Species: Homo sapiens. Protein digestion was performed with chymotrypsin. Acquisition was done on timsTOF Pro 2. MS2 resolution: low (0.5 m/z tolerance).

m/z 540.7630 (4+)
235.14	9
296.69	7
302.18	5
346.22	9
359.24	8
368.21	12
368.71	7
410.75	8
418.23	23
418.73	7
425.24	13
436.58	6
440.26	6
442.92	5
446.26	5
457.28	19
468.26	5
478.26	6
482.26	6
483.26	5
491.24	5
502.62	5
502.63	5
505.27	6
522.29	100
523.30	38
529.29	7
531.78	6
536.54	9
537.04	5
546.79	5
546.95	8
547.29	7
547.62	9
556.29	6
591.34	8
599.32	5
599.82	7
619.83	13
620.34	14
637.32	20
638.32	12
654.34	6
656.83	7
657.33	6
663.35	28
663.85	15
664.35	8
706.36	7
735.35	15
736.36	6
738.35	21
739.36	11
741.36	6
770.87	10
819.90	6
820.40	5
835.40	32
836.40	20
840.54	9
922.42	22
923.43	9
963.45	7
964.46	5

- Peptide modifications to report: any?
  No.

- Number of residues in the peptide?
  18 residues in total.

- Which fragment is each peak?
  y3 425.24, y4 522.29, y5 637.32, y6 738.35, y7 835.40, y7^2 418.23, y8 922.42, y10^2 599.32, y11^2 656.83, y13^2 770.87, b4 457.28, b5 620.34, b6 735.35, b6^2 368.21, b8 963.45, b8^2 482.26, b10^2 619.83, b11^2 663.35, b14^2 819.90, y4-NH3 505.27, b4-NH3 440.26, prec-H2O^4 536.54, y4 iso1 523.30, b6 iso1 736.36, y6 iso1 739.36, y7 iso1 836.40, y8 iso1 923.43, b8 iso1 964.46

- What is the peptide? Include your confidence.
  RDGKYDLDFKSPTDPSRY
Reliability: 99%